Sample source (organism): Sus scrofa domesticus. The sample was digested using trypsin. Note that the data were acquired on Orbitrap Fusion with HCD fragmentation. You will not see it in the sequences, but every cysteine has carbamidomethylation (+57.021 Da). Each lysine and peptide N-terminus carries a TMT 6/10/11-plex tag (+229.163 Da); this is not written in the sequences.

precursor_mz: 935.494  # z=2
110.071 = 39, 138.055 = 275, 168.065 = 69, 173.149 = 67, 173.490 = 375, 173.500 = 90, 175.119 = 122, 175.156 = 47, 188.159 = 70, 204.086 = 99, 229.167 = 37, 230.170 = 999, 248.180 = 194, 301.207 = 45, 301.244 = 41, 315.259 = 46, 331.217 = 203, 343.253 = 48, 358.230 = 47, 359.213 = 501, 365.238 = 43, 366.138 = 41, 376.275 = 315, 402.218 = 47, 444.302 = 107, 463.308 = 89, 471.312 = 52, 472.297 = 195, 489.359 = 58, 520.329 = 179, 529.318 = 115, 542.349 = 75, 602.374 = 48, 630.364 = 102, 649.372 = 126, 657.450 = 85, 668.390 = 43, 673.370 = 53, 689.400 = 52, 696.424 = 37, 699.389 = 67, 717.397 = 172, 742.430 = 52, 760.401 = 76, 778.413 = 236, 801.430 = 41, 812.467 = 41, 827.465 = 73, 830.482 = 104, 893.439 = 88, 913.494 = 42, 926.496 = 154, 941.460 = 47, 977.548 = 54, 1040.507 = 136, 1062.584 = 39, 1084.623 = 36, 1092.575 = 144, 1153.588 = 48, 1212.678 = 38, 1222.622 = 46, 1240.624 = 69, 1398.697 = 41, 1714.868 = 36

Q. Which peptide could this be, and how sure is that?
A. EIGTSLFDEEGSK (confidence 0.99)

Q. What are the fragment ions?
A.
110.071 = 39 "?", 138.055 = 275 "?", 168.065 = 69 "?", 173.149 = 67 "?", 173.490 = 375 "?", 173.500 = 90 "?", 175.119 = 122 "?", 175.156 = 47 "?", 188.159 = 70 "?", 204.086 = 99 "?", 229.167 = 37 "?", 230.170 = 999 "tag ion", 248.180 = 194 "?", 301.207 = 45 "?", 301.244 = 41 "?", 315.259 = 46 "?", 331.217 = 203 "a1", 343.253 = 48 "?", 358.230 = 47 "?", 359.213 = 501 "b1", 365.238 = 43 "?", 366.138 = 41 "?", 376.275 = 315 "y1", 402.218 = 47 "?", 444.302 = 107 "a2", 463.308 = 89 "y2", 471.312 = 52 "?", 472.297 = 195 "b2", 489.359 = 58 "?", 520.329 = 179 "y3", 529.318 = 115 "b3", 542.349 = 75 "?", 602.374 = 48 "a4", 630.364 = 102 "b4", 649.372 = 126 "y4", 657.450 = 85 "?", 668.390 = 43 "?", 673.370 = 53 "?", 689.400 = 52 "a5", 696.424 = 37 "?", 699.389 = 67 "b5-H2O", 717.397 = 172 "b5", 742.430 = 52 "?", 760.401 = 76 "y5-H2O", 778.413 = 236 "y5", 801.430 = 41 "?", 812.467 = 41 "b6-H2O", 827.465 = 73 "?", 830.482 = 104 "b6", 893.439 = 88 "y6", 913.494 = 42 "?", 926.496 = 154 "precursor-H2O++", 941.460 = 47 "?", 977.548 = 54 "b7", 1040.507 = 136 "y7", 1062.584 = 39 "?", 1084.623 = 36 "?", 1092.575 = 144 "b8", 1153.588 = 48 "y8", 1212.678 = 38 "?", 1222.622 = 46 "y9-H2O", 1240.624 = 69 "y9", 1398.697 = 41 "y11", 1714.868 = 36 "?"

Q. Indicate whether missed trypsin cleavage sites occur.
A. The peptide contains none.

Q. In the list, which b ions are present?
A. b1, b2, b3, b4, b5, b6, b7 and b8.

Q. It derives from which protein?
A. Phosphoglycerate kinase 1 (PGK1, Q7SIB7), residues 252 to 264; number of other genes with the same peptide: 4.

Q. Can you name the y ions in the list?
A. y1, y2, y3, y4, y5, y6, y7, y8, y9 and y11.